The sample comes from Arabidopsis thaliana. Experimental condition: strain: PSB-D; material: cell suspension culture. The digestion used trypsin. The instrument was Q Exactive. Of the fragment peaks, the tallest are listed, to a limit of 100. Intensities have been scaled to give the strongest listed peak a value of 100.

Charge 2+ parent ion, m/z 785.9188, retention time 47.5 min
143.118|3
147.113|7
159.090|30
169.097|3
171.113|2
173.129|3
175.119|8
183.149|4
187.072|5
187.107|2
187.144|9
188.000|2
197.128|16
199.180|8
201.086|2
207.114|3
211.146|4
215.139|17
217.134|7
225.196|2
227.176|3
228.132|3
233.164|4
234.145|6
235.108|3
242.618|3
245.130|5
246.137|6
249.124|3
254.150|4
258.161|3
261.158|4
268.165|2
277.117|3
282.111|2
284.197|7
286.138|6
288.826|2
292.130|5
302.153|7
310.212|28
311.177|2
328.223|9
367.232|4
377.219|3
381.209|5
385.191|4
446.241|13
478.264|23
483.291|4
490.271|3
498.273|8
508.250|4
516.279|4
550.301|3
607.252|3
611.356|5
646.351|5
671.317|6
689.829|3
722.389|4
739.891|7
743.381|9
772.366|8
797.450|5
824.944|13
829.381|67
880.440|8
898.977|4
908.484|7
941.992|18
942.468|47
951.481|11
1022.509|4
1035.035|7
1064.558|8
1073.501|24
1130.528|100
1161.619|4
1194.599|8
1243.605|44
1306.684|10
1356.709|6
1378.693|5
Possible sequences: {"LTILGMLGTYGFER": 0.99}
Molecular formula: C72H115N17O20S
Mass error: +0.3 ppm
Intensity explained: 56%
Bond coverage: 10 of 13
Precursor neutral mass: 1569.823 Da
Residues whose order the peaks leave open: L1-T2, G11-E13
Ion assignments:
143.12 → internal LG-CO
171.11 → internal LG
175.12 → y1
187.14 → a2
197.13 → b2-H2O
199.18 → internal IL-CO
215.14 → b2
227.18 → internal IL
245.13 → internal ML
249.12 → internal FE-CO
277.12 → internal FE
284.20 → internal ILG
302.15 → internal LGM
310.21 → b3-H2O
328.22 → b3
508.25 → y4
611.36 → b6-H2O
671.32 → y5
772.37 → y6
829.38 → y7
942.47 → y8
1073.50 → y9
1130.53 → y10
1243.61 → y11
1356.71 → y12
1378.69 → b13-H2O